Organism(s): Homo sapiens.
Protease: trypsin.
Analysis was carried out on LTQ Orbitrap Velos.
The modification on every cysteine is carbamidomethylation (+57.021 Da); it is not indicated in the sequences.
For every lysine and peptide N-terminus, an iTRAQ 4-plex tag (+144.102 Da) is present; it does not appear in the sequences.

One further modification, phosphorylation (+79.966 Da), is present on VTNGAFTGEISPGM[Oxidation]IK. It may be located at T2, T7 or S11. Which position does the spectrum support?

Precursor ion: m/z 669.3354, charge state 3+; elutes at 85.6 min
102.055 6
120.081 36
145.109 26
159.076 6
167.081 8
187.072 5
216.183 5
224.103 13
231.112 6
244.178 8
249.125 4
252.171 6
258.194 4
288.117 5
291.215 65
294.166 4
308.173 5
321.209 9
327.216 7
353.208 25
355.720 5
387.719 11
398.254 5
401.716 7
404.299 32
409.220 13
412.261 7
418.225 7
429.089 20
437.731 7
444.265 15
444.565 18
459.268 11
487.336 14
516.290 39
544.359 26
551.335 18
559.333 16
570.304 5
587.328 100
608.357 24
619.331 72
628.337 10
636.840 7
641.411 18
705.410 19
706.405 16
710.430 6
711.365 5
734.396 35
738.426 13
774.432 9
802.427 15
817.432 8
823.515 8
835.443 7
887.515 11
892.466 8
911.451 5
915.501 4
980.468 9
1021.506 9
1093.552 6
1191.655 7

S11 bears the modification, and the peptide is VTNGAFTGEIS[Phospho]PGM[Oxidation]IK. The ion evidence from b7 at 835.443, b8 at 892.466 and b9 at 1021.506 matches a modified S11 and not a modification on T7. On the basis of b3 at 459.268, b4 at 516.290 and b5 at 587.328, the site that fits is S11, not T2.

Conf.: 0.99
Fragment assignments: 102.055 (imm(E)) | 120.081 (imm(F)) | 145.109 (whole tag) | 159.076 (TG internal) | 187.072 (GE internal) | 216.183 (a1) | 231.112 (FT-18 internal) | 244.178 (b1) | 249.125 (FT internal) | 288.117 (TGE internal) | 291.215 (y1) | 321.209 (y5-64^2) | 327.216 (b2-18) | 353.208 (y5^2) | 387.719 (y6-98^2) | 404.299 (y2) | 444.265 (y7-98^2) | 459.268 (b3) | 487.336 (y3-64) | 516.290 (b4) | 544.359 (y4-64) | 551.335 (y3) | 559.333 (a5) | 570.304 (b5-17) | 587.328 (b5) | 608.357 (y4) | 641.411 (y5-64) | 705.410 (y5) | 706.405 (a6) | 734.396 (b6) | 774.432 (y6-98) | 817.432 (b7-18) | 835.443 (b7) | 887.515 (y7-98) | 892.466 (b8) | 1021.506 (b9)